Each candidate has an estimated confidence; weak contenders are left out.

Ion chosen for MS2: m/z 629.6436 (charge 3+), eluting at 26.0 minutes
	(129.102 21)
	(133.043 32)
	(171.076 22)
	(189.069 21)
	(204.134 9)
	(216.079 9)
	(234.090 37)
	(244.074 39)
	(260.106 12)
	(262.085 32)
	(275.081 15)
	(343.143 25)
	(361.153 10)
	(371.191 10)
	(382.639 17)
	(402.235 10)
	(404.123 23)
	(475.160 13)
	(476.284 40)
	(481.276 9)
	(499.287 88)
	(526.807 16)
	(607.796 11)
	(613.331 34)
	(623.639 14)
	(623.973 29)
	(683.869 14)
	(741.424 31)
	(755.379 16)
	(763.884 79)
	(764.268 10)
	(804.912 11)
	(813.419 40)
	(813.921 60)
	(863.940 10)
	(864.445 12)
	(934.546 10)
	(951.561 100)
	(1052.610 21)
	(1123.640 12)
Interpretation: C(+57.02)TVC(+57.02)NEATPIKNPPTGK
P(correct): 0.99
PTMs: carbamidomethylation on C1 and carbamidomethylation on C4
Mass error: +3.4 ppm
Cleavages seen: 12 of 16
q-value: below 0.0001
Fragment annotation: 129.102 [y1-18]; 133.043 [a1]; 204.134 [y2]; 234.090 [a2]; 244.074 [b2-18]; 260.106 [int(VC(+57.02))]; 262.085 [b2]; 275.081 [int(C(+57.02)N)]; 343.143 [b3-18]; 361.153 [b3]; 402.235 [y4]; 404.123 [int(C(+57.02)NE)]; 475.160 [int(C(+57.02)NEA)]; 476.284 [y9^2]; 481.276 [y5-18]; 499.287 [y5]; 526.807 [y10^2]; 613.331 [y6]; 623.639 [prec-18^3]; 623.973 [prec-18^3+i]; 683.869 [y13^2]; 741.424 [y7]; 755.379 [y14-17^2]; 763.884 [y14^2]; 764.268 [b6]; 804.912 [y15-17^2]; 813.419 [y15^2]; 813.921 [y15^2+i]; 863.940 [y16^2]; 864.445 [y16^2+i]; 951.561 [y9]; 1052.610 [y10]; 1123.640 [y11]

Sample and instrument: The material is from Homo sapiens. The sample: strain: U2OS; material: cells; genotype: overexpression of TMEM55B-GFP; extract: GFP immunoprecipitation, gel bands. The sample was digested using trypsin. How were the spectra acquired? On Orbitrap Fusion Lumos, using HCD.